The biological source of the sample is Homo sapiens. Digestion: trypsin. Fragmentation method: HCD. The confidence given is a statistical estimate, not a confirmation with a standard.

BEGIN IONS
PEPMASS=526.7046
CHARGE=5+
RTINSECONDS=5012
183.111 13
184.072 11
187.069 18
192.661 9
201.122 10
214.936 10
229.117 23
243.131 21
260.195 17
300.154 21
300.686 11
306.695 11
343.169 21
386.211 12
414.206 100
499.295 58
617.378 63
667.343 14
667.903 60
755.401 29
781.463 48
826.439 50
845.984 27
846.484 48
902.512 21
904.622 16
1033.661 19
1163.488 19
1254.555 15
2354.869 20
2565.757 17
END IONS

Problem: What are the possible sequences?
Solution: ARDAILDALENLTAEELKKFKLK, probability 99%

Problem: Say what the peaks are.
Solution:
b4: 414.206
y10²⁺: 617.378
y11²⁺: 667.903
b8: 826.439
y14²⁺+i: 846.484
y13²⁺: 781.463
b7: 755.401
y14²⁺: 845.984
internal-LD: 229.117
b3: 343.169
internal-DAI: 300.154
internal-LE: 243.131
y15²⁺: 902.512
y8: 1033.661
internal-DA: 187.069
y2: 260.195
y7: 904.622
a4: 386.211
internal-LD-CO: 201.122

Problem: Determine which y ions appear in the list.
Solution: y2, y7, y8, y10, y11, y13, y14 and y15.

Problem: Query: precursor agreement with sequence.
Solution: Against the calculated m/z of 526.7043, the error is +0.6 ppm.

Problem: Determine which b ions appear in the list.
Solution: b3, b4, b7 and b8.